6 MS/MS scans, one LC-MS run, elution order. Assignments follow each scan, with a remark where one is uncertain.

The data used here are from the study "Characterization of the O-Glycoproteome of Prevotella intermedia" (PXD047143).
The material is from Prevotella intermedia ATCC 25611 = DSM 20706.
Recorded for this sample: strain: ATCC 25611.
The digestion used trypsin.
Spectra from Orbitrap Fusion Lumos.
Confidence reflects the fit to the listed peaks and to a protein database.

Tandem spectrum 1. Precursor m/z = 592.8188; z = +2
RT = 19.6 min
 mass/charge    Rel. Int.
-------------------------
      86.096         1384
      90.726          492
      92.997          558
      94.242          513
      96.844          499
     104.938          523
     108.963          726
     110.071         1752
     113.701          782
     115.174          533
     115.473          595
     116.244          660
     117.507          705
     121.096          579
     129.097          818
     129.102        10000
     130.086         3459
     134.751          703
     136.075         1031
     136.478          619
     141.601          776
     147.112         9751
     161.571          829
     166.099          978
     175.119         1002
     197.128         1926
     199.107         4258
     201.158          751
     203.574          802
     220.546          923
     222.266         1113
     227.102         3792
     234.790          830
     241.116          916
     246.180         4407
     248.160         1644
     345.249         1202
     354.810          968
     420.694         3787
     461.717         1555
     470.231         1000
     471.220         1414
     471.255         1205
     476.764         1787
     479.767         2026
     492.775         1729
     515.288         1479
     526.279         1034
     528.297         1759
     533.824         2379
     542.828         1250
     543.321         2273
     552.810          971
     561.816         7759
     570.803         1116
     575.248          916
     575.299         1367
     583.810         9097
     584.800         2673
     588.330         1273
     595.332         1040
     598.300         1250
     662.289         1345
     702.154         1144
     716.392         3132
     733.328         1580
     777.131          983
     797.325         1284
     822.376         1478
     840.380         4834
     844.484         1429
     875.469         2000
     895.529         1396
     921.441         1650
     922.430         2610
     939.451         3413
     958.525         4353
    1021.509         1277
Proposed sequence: (+26)-EANKQNEVVK
Conf.: good
Runners-up: n/a
Mods: an acetaldehyde adduct on the N-terminus
Calculated mass: 1183.6197 Da
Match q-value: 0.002
Taxon: Prevotella intermedia
Stretches of unproven order: N6-E7
Peak annotations: 129.102 y1-18, 130.086 y1-17, 147.112 y1, 199.107 a2, 227.102 b2, 246.180 y2, 345.249 y3, 420.694 b7(2+), 461.717 b8-17(2+), 470.231 b8(2+), 471.220 internal-QNEV, 471.255 y8-17(2+), 479.767 y8(2+), 515.288 y9(2+), 583.810 prec-18(2+), 588.330 y5, 716.392 y6, 822.376 b7-18, 840.380 b7, 844.484 y7, 921.441 b8-18, 922.430 b8-17, 939.451 b8, 958.525 y8

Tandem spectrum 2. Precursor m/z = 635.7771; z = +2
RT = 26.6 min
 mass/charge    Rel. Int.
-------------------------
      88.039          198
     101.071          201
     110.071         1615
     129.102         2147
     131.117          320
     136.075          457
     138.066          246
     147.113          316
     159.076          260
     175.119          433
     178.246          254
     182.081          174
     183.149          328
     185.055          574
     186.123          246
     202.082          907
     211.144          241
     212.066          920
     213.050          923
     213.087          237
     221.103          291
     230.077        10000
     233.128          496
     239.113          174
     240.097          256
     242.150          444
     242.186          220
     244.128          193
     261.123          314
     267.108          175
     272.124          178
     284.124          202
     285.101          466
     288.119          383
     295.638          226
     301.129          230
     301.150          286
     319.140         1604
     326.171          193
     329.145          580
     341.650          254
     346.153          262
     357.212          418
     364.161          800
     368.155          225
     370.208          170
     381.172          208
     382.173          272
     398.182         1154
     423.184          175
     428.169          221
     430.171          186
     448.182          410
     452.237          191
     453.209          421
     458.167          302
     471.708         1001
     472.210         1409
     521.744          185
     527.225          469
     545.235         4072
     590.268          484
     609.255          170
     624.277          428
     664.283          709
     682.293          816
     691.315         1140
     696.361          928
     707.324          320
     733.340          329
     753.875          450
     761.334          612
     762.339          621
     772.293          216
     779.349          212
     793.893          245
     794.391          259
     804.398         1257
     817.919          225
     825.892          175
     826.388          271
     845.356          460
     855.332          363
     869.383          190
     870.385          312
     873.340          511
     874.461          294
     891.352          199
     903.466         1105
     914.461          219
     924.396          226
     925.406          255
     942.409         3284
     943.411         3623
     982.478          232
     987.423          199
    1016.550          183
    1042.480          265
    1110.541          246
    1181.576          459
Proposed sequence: DNVPYHPEHY
Conf.: firm
Runners-up: n/a
Mods: none
Calculated mass: 1269.5415 Da
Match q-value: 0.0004
Stretches of unproven order: D1-N2
Peak annotations: 88.039 a1, 110.071 H immonium, 136.075 Y immonium, 182.081 y1, 202.082 a2, 212.066 b2-18, 213.050 b2-17, 230.077 b2, 233.128 internal-PY-28, 239.113 internal-EH-28, 261.123 internal-PY, 267.108 internal-EH, 301.129 y2-18, 301.150 a3, 319.140 y2, 329.145 b3, 341.650 y5(2+), 346.153 internal-HPE-18, 364.161 internal-HPE, 398.182 internal-PYH, 423.184 y6(2+), 430.171 y3-18, 448.182 y3, 471.708 y7(2+), 527.225 y4-18, 545.235 y4, 624.277 internal-PYHPE, 664.283 y5-18, 682.293 y5, 761.334 internal-PYHPEH, 845.356 y6, 924.396 y7-18, 925.406 y7-18 13C, 942.409 y7, 943.411 y7 13C

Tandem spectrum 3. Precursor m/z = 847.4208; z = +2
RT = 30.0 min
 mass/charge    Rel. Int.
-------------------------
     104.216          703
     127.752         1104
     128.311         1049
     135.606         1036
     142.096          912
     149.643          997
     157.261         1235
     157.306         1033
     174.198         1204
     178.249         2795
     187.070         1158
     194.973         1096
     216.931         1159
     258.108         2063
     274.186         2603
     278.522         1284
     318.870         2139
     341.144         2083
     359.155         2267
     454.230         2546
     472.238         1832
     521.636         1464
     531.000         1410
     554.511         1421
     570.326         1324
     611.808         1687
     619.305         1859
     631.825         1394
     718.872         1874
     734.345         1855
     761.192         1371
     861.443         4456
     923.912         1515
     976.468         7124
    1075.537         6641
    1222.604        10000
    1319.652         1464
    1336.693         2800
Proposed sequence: AGETLFVN(deam)KNSEEVR
Conf.: good
Runners-up: n/a
Mods: deamidation on N8
Calculated mass: 1692.8319 Da
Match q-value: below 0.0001
Taxon: Prevotella intermedia
Stretches of unproven order: A1-E3, K9-N10, S11-E13, V14-R15
Peak annotations: 187.070 internal-GE, 258.108 b3, 274.186 y2, 341.144 b4-18, 359.155 b4, 454.230 b5-18, 472.238 b5, 611.808 y10(2+), 619.305 b6, 718.872 y12(2+), 861.443 y7, 976.468 y8, 1075.537 b10, 1222.604 y10

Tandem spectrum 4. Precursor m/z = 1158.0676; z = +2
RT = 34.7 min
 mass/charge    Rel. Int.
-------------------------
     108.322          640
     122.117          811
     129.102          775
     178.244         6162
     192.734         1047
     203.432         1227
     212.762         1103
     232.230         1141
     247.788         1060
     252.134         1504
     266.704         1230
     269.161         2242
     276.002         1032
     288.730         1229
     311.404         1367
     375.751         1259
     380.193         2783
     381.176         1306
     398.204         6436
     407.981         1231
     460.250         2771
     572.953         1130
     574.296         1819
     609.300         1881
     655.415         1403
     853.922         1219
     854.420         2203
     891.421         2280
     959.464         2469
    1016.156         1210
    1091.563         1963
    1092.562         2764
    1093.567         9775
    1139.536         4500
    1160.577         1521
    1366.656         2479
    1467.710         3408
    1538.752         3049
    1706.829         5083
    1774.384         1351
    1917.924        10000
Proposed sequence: (+26)-NKEPNPAATNITFTSENPSTR
Conf.: fair
Runners-up: n/a
Peak annotations: 252.134 b2-17, 269.161 b2, 380.193 b3-18, 381.176 b3-17, 398.204 b3, 460.250 y4, 574.296 y5, 609.300 b5, 853.922 y16(2+), 854.420 y16(2+) 13C, 891.421 y8, 959.464 y18(2+), 1139.536 y10, 1366.656 y12, 1467.710 y13, 1538.752 y14, 1706.829 y16, 1917.924 y18

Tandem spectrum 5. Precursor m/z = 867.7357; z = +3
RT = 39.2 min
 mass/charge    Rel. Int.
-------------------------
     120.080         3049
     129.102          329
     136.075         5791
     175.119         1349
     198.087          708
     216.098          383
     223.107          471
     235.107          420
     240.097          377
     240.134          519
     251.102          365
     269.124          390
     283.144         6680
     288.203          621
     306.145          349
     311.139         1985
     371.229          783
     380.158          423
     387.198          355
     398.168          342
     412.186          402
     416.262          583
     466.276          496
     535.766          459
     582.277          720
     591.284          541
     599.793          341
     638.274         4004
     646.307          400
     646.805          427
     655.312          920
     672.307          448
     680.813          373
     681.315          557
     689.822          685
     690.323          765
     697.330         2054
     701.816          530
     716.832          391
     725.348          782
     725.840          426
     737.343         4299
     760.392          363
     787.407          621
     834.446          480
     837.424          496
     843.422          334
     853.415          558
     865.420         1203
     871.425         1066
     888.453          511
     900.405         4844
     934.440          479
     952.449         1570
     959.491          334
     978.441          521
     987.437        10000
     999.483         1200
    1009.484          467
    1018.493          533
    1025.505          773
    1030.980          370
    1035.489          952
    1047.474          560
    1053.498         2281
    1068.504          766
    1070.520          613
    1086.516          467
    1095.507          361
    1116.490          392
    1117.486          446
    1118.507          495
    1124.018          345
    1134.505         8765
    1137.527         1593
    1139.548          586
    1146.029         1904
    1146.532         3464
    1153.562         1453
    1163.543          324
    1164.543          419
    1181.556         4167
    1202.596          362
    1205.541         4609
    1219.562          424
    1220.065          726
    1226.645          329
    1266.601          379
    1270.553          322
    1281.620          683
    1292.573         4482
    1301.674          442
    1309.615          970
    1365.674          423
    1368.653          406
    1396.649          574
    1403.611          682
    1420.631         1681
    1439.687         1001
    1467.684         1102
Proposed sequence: YFTERPASTQQSAFSYVC(cys)QLR
Conf.: good
Runners-up: n/a
Mods: cysteinylation on C18
Calculated mass: 2600.1788 Da
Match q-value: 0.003
Stretches of unproven order: P6-A7
Peak annotations: 120.080 F immonium, 136.075 Y immonium, 175.119 y1, 198.087 internal-QS-18, 216.098 internal-QS, 223.107 internal-SY-28, 235.107 internal-FS, 251.102 internal-SY, 283.144 a2, 288.203 y2, 306.145 internal-SAF, 311.139 b2, 380.158 internal-FSY-18, 387.198 internal-TER, 398.168 internal-FSY, 412.186 b3, 416.262 y3, 582.277 b10-18(2+), 591.284 b10(2+), 638.274 y4, 646.307 b11-18(2+), 646.805 b11-18(2+) 13C, 655.312 b11(2+), 689.822 b12-18(2+), 690.323 b12-18(2+) 13C, 697.330 b5, 701.816 y11-18(2+), 737.343 y5, 837.424 a7, 865.420 b7, 900.405 y6, 934.440 b8-18, 952.449 b8, 987.437 y7, 1025.505 a9, 1030.980 y17(2+), 1035.489 b9-18, 1053.498 b9, 1095.507 y18(2+), 1116.490 y8-18, 1117.486 y8-17, 1134.505 y8, 1146.029 y19(2+), 1146.532 y19(2+) 13C, 1153.562 a10, 1163.543 b10-18, 1164.543 b10-18 13C, 1181.556 b10, 1205.541 y9, 1219.562 y20(2+), 1220.065 y20(2+) 13C, 1281.620 a11, 1292.573 y10, 1309.615 b11, 1368.653 a12, 1396.649 b12, 1403.611 y11-17, 1420.631 y11, 1439.687 a13, 1467.684 b13

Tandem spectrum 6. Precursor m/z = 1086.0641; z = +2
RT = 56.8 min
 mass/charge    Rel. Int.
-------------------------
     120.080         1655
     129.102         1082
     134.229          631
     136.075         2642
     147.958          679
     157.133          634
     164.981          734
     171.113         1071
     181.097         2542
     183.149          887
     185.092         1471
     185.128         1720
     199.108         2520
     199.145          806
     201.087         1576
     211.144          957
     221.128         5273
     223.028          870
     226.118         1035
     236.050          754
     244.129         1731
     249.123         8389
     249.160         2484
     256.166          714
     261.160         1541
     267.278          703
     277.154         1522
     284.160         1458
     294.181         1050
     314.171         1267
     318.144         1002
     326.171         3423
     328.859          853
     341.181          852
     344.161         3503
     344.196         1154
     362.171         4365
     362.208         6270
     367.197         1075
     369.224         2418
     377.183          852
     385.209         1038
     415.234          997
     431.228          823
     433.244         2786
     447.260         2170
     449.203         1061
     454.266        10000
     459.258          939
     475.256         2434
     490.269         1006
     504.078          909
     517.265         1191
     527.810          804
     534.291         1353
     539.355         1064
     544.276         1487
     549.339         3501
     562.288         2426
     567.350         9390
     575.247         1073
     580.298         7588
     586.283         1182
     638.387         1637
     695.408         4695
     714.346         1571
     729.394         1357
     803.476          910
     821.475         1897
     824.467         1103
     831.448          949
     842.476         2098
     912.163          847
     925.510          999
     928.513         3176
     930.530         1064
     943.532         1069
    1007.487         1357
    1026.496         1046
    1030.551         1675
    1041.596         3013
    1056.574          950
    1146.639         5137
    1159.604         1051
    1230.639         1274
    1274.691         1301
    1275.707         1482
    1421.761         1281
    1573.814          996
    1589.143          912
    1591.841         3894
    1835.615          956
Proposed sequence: TFLAESTFGAPLDKLPTYLS
Conf.: good
Runners-up: n/a
Mods: none
Calculated mass: 2170.1198 Da
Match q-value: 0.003
Stretches of unproven order: T1-F2, S6-T7, G9-A10, P11-D13, K14-L15, P16-S20
Peak annotations: 120.080 F immonium, 136.075 Y immonium, 221.128 a2, 226.118 internal-GAP, 249.123 b2, 314.171 internal-LAE, 326.171 internal-PLD, 344.161 internal-PTY-18, 344.196 b3-18, 362.171 internal-PTY, 362.208 b3, 377.183 internal-TFGA, 415.234 b4-18, 433.244 b4, 454.266 internal-PLDK, 475.256 internal-LPTY, 534.291 a5, 544.276 b5-18, 562.288 b5, 567.350 internal-PLDKL, 580.298 y5, 803.476 y7-18, 821.475 y7, 1007.487 b10-18, 1146.639 y10, 1274.691 y12, 1421.761 y13, 1573.814 b15-18, 1591.841 b15